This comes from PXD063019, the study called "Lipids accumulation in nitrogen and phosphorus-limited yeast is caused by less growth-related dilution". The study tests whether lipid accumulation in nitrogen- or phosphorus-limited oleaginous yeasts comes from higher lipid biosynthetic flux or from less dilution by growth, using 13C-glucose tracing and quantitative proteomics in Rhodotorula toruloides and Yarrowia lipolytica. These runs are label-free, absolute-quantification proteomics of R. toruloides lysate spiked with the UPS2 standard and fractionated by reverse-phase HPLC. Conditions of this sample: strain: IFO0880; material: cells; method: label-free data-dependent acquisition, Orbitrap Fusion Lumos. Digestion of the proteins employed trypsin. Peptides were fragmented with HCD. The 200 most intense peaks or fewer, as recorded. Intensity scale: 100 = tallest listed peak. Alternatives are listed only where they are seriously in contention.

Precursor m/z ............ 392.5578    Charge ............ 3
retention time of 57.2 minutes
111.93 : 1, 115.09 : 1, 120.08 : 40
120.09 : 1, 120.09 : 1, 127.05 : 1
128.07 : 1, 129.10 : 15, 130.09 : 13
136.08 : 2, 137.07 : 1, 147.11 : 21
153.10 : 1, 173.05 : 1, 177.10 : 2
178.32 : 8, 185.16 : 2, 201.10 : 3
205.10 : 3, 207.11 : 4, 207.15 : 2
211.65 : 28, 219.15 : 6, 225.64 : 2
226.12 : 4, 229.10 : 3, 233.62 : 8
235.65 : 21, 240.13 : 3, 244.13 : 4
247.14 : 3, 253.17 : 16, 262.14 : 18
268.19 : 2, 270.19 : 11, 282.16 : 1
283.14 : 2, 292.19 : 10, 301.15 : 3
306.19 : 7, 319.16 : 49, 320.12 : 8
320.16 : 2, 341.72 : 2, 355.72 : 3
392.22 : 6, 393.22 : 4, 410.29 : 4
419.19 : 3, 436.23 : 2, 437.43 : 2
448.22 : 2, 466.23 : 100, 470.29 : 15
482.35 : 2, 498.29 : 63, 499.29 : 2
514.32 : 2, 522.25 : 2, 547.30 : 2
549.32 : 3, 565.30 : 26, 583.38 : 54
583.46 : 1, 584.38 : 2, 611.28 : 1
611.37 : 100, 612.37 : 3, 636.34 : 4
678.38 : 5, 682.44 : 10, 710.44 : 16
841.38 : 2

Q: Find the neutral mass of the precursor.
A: From (m/z − 1.00728) × 3 we get 1174.652 Da.

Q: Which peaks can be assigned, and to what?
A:
147.11,y1 +K
262.14,y2 +D
319.16,y3 +G
466.23,y4 +F
233.62,y4++
565.30,y5 +V
678.38,y6 +L
270.19,b2 +LR
498.29,b4 +PM
611.37,b5 +L
306.19,b5++
710.44,b6 +V
355.72,b6++
129.10,y1-H2O
130.09,y1-NH3
244.13,y2-H2O
301.15,y3-H2O
448.22,y4-H2O
253.17,b2-NH3
470.29,a4
583.38,a5
682.44,a6
173.05,internal-GD
177.10,internal-FG-CO
201.10,internal-PM-CO
205.10,internal-FG
219.15,internal-VF-CO
229.10,internal-PM
247.14,internal-VF
320.12,internal-FGD
419.19,internal-VFGD
120.08,F immonium
320.16,y3 M+1
499.29,b4 M+1
584.38,a5 M+1
612.37,b5 M+1

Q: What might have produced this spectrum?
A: LRPMLVFGDK
Confidence in the match: secure

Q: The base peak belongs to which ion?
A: The ion at m/z 466.23 is y4, corresponding to the last 4 residues (FGDK), charge 1+.

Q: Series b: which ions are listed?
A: b2, b4, b5 and b6.

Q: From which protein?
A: 4-aminobutyrate aminotransferase (FGENESH: predicted gene_8.189, A0A0K3CHQ2, Rhodotorula toruloides), residues 483 to 492 (other genes whose proteins hold it: 2).